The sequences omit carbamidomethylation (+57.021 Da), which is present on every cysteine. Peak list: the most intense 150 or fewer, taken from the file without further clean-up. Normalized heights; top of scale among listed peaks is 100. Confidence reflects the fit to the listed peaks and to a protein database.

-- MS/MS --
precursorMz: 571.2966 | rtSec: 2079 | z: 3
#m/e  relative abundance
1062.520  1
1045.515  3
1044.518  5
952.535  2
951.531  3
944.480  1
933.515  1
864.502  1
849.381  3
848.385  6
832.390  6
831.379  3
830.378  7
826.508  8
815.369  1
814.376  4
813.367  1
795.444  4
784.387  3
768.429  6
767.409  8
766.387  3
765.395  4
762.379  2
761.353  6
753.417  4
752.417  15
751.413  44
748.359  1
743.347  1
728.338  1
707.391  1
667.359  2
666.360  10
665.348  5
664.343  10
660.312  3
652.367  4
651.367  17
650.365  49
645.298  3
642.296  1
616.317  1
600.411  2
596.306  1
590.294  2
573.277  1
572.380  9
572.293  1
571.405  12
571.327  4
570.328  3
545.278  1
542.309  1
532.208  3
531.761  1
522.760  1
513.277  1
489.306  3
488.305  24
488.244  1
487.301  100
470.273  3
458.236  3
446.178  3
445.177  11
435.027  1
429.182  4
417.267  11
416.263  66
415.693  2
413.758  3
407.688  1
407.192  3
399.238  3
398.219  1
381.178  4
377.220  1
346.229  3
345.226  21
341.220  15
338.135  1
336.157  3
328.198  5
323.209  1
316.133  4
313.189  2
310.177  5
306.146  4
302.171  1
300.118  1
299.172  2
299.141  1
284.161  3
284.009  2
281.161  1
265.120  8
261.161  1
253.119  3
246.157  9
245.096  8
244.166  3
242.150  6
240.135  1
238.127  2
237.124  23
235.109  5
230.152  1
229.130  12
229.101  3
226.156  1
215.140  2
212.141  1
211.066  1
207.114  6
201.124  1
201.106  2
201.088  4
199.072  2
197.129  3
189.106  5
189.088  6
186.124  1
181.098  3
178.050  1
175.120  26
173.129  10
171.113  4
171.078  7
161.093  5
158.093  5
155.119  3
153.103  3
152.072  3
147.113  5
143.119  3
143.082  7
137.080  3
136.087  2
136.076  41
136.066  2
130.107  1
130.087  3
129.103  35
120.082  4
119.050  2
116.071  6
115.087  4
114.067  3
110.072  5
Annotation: 175.120 -> y1 +R; 246.157 -> y2 +A; 345.226 -> y3 +V; 416.263 -> y4 +A; 487.301 -> y5 +A; 650.365 -> y6 +Y; 751.413 -> y7 +T; 864.502 -> y8 +I; 951.531 -> y9 +S; 189.088 -> b2 +ST; 761.353 -> b7; 381.178 -> b7++; 848.385 -> b8 +S; 1062.520 -> b10 +IT; 531.761 -> b10++; 158.093 -> y1-NH3; 229.130 -> y2-NH3; 328.198 -> y3-NH3; 399.238 -> y4-NH3; 470.273 -> y5-NH3; 933.515 -> y9-H2O; 171.078 -> b2-H2O; 299.172 -> b3-H2O; 743.347 -> b7-H2O; 784.387 -> b8-CH4SO; 830.378 -> b8-H2O; 415.693 -> b8-H2O++; 522.760 -> b10-H2O++; 161.093 -> a2; 115.087 -> AA-CO internal; 143.082 -> AA internal; 143.119 -> AV-CO internal; 171.113 -> AV internal; 173.129 -> SI-CO internal; 197.129 -> IT-H2O internal; 201.088 -> AE internal; 201.124 -> SI internal; 207.114 -> YA-CO internal; 212.141 -> TK-H2O internal; 215.140 -> IT internal; 226.156 -> KP internal; 230.152 -> TK internal; 235.109 -> YA internal; 237.124 -> TY-CO internal; 242.150 -> AAV internal; 245.096 -> PM[Oxidation] internal; 265.120 -> TY internal; 284.161 -> SIT-H2O internal; 302.171 -> SIT internal; 306.146 -> YAA internal; 313.189 -> AAVA internal; 316.133 -> PM[Oxidation]A internal; 336.157 -> TYA internal; 407.192 -> TYAA internal; 445.177 -> PM[Oxidation]AE internal; 532.208 -> PM[Oxidation]AES internal; 645.298 -> PM[Oxidation]AESI internal; 136.076 -> immonium Y; 137.080 -> immonium Y isotope; 238.127 -> TY-CO internal isotope; 346.229 -> y3 isotope; 417.267 -> y4 isotope; 446.178 -> PM[Oxidation]AE internal isotope; 488.305 -> y5 isotope; 489.306 -> y5 2nd isotope; 651.367 -> y6 isotope; 652.367 -> y6 2nd isotope; 752.417 -> y7 isotope; 753.417 -> y7 2nd isotope; 831.379 -> b8-H2O isotope; 849.381 -> b8 isotope; 952.535 -> y9 isotope
Candidates:
  STKPM[Oxidation]AESITYAAVAR, firm, 99%
PTMs: oxidation on M5; Mass error: +4.0 ppm; Bond coverage: 10 of 15

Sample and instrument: Taxon: Homo sapiens. The technique used to fragment the peptides was HCD.